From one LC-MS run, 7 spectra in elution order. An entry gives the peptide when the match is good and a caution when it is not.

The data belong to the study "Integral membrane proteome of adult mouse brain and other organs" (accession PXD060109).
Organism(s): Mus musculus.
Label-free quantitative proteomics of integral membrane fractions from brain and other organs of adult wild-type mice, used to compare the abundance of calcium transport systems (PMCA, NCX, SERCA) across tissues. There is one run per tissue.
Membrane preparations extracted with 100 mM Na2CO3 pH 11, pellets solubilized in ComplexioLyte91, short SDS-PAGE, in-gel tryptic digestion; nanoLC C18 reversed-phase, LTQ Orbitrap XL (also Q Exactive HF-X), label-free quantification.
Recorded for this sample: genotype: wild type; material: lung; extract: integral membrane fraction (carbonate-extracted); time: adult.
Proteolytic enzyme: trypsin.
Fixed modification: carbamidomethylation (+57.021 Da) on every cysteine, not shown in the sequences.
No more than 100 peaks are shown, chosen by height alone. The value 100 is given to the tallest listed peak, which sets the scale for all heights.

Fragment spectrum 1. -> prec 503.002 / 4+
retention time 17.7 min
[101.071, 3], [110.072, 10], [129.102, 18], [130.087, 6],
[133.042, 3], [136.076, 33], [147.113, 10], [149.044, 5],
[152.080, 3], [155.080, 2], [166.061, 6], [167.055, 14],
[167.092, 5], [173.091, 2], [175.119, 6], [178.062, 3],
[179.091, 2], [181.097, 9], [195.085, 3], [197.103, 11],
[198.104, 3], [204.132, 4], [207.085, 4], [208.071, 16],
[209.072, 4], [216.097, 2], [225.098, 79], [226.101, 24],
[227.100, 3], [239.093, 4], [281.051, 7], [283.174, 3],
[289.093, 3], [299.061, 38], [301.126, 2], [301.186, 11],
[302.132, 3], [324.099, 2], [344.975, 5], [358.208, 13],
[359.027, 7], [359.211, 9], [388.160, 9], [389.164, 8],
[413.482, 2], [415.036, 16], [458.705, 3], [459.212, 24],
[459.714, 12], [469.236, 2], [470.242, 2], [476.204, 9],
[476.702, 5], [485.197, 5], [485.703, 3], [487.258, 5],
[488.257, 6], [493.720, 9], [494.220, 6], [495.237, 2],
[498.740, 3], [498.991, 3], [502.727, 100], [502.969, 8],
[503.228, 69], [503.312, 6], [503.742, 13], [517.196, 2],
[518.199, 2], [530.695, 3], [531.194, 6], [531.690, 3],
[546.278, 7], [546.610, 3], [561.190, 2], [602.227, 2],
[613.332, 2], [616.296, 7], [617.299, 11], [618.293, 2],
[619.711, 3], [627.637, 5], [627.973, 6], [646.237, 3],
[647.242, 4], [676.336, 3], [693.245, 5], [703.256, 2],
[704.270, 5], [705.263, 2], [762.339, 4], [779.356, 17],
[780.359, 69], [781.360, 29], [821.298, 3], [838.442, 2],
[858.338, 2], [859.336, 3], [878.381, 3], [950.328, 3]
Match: unknown
Observed mass: 2007.979 Da
Several fragments fit a peptide of similar m/z: SHYEEGPGK (2+, m/z 502.23): 147.11 = y1 | 204.13 = y2 | 225.10 = b2 | 301.19 = y3 | 358.21 = y4 | 388.16 = b3 | 616.30 = y6 | 779.36 = y7

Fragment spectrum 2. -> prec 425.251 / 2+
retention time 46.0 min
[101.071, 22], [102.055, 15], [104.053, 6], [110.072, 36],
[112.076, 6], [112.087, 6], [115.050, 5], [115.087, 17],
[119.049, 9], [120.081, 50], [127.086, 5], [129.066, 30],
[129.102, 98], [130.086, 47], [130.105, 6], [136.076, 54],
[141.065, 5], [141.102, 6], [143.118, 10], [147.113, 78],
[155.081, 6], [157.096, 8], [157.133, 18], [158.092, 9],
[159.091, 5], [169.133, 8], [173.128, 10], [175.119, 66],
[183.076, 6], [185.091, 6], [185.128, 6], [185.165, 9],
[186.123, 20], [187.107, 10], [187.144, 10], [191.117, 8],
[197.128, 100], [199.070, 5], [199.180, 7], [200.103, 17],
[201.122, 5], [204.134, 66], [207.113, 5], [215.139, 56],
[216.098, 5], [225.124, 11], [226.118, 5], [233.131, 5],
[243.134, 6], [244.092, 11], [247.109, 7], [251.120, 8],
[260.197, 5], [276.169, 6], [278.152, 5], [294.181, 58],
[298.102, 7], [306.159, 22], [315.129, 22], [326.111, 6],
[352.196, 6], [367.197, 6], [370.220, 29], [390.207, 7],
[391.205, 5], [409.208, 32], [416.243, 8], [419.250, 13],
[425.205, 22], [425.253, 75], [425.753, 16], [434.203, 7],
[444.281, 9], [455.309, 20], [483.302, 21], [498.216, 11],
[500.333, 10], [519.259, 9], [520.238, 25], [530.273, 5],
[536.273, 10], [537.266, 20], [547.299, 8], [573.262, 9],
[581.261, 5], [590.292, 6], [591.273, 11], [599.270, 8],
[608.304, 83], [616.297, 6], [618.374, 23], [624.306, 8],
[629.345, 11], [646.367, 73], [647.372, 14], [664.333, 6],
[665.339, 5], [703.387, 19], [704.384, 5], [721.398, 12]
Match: unidentified
Observed mass: 848.487 Da

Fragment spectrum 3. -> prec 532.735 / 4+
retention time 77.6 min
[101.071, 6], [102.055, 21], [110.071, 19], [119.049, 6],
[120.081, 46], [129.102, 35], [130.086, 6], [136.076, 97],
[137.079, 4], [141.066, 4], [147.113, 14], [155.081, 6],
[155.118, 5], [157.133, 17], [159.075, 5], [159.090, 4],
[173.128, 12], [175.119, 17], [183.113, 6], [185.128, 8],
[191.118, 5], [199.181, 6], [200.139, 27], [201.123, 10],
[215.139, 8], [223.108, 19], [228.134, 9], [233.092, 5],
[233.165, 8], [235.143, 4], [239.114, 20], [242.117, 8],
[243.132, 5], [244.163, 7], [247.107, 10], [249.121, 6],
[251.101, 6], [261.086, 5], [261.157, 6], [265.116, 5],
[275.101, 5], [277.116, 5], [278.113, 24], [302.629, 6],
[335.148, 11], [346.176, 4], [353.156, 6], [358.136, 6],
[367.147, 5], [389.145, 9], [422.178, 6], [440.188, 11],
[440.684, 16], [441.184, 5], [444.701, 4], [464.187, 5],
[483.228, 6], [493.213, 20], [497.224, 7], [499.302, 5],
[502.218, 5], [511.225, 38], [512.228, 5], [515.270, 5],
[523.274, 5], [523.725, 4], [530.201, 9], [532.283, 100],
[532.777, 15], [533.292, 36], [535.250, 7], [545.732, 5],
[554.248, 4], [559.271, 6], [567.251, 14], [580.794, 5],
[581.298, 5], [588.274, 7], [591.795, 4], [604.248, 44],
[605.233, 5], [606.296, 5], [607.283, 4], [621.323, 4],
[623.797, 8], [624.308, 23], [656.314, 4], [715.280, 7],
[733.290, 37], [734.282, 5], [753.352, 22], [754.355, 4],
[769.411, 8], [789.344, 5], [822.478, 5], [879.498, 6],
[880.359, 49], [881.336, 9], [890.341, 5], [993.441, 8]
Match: none found
Observed mass: 2126.911 Da

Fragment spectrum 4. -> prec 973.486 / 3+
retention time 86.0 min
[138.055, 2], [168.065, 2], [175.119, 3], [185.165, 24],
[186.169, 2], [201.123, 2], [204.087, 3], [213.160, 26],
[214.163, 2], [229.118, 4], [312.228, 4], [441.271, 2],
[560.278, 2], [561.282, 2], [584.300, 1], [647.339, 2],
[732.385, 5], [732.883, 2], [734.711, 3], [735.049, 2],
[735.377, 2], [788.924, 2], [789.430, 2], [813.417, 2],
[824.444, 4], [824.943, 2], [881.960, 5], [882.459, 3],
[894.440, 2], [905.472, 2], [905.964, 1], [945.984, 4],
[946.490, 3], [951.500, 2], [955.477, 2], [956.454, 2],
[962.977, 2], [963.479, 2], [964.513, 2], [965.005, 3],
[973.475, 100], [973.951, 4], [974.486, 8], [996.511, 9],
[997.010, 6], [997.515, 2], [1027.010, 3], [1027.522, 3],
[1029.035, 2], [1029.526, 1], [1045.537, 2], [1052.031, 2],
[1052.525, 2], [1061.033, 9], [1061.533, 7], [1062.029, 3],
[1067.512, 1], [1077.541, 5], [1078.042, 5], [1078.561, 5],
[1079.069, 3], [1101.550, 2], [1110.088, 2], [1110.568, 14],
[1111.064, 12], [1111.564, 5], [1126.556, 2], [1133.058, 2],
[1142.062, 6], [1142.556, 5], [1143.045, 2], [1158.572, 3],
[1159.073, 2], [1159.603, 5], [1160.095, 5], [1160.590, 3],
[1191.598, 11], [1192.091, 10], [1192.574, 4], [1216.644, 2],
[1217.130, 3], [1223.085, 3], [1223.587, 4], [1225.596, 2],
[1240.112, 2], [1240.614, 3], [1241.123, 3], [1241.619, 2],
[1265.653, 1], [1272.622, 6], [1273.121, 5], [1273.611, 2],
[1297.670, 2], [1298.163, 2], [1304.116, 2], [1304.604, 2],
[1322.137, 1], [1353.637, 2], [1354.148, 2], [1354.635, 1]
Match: unassigned
Observed mass: 2917.436 Da

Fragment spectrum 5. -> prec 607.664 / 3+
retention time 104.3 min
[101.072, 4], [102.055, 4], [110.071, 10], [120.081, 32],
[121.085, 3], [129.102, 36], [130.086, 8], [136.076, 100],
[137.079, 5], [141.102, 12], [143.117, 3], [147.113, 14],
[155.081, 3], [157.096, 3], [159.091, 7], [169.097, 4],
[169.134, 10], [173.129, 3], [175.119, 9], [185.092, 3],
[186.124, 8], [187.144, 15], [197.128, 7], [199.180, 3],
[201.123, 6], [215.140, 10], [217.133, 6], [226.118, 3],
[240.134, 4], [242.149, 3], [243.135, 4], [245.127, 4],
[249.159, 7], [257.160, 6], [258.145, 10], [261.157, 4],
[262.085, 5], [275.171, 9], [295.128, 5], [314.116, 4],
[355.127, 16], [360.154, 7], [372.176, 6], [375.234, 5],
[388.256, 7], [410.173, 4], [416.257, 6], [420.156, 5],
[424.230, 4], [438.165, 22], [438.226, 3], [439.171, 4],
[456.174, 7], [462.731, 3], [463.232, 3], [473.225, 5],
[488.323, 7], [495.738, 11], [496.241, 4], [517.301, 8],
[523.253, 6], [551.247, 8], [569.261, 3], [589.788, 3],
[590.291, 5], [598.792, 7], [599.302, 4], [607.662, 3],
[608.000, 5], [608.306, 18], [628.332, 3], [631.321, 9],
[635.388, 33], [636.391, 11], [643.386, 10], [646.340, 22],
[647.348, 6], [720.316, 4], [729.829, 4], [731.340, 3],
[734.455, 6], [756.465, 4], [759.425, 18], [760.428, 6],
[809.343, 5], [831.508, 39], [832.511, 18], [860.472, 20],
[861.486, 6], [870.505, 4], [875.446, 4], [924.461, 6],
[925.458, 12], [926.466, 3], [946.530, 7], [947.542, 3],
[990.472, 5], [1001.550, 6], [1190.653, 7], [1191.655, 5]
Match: no peptide assigned
Observed mass: 1819.970 Da

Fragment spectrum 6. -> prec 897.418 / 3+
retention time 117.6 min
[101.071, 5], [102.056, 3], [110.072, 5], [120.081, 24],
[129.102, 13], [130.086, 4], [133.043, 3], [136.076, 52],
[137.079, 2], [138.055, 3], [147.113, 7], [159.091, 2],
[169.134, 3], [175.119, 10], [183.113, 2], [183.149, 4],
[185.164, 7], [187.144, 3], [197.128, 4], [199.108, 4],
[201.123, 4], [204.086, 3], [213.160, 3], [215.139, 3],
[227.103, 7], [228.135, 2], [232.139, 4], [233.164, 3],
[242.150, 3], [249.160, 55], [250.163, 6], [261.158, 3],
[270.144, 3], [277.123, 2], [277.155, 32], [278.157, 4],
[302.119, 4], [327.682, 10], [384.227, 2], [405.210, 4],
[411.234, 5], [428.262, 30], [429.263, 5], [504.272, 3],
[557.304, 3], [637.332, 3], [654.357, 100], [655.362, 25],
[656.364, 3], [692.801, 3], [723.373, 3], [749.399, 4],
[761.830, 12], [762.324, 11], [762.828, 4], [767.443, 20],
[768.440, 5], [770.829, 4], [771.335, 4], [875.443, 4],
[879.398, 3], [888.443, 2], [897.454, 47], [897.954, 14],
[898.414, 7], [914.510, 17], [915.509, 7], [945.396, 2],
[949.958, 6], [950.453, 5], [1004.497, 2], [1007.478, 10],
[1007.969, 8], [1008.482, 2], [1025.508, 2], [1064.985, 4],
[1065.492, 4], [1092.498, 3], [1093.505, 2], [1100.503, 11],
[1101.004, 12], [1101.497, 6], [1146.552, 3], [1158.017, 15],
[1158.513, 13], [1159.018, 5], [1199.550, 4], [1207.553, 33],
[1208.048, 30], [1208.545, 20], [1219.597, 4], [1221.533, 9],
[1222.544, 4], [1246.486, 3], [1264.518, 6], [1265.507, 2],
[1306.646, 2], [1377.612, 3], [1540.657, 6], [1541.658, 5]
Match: none found
Observed mass: 2689.232 Da

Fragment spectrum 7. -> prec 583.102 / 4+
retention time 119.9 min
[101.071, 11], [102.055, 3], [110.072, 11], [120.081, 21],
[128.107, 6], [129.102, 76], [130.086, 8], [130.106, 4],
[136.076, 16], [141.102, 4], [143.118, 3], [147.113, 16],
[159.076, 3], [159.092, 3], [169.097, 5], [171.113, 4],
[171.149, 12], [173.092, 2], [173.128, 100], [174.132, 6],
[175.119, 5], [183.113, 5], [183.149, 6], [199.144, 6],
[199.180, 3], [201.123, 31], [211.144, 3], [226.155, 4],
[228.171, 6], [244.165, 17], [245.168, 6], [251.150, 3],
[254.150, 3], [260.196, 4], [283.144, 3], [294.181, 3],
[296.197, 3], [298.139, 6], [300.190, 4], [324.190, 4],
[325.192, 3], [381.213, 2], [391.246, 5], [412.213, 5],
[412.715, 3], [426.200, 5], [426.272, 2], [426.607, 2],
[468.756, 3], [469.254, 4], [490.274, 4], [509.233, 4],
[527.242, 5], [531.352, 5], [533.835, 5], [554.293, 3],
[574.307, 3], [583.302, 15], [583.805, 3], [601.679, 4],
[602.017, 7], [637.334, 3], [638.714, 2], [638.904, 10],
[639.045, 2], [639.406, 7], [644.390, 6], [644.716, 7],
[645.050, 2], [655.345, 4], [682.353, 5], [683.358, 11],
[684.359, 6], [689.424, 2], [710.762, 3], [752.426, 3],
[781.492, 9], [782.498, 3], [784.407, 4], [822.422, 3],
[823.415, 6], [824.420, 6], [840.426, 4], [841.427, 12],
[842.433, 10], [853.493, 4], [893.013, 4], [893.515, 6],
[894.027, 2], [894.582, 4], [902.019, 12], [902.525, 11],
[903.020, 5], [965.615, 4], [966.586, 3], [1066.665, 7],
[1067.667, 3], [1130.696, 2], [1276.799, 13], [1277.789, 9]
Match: not identified
Observed mass: 2328.379 Da